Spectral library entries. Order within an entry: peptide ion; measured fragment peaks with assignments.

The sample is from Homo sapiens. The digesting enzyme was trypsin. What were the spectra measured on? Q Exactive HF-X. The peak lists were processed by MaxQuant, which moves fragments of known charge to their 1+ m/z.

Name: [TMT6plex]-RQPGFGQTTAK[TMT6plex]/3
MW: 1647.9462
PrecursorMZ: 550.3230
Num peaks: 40
101.071 6 immonium Q
110.071 13
112.087 4 immonium R-NH3
120.081 15 immonium F
175.119 19
230.170 33 tag ion
243.671 6
257.668 4 b2²⁺
344.249 4
376.275 23 y1
386.271 5 b1
418.251 4
447.313 26 y2
497.303 14 b2-NH3
517.319 6
548.361 21 y3
571.319 8
631.362 4
649.409 15 y4
651.378 13 b4-NH3
660.865 4
668.404 7 b4
674.857 4
787.476 12
798.446 5 b5-NH3
855.467 4 b6-NH3
889.521 9
972.558 19 a7
1000.554 10 b7
1073.606 10 a8
1100.508 18
1101.597 12 b8
1174.651 7
1473.808 7
1491.833 35
1494.844 18
1495.757 33
1605.929 4
1631.935 12
1648.957 100 p
How sure: 99%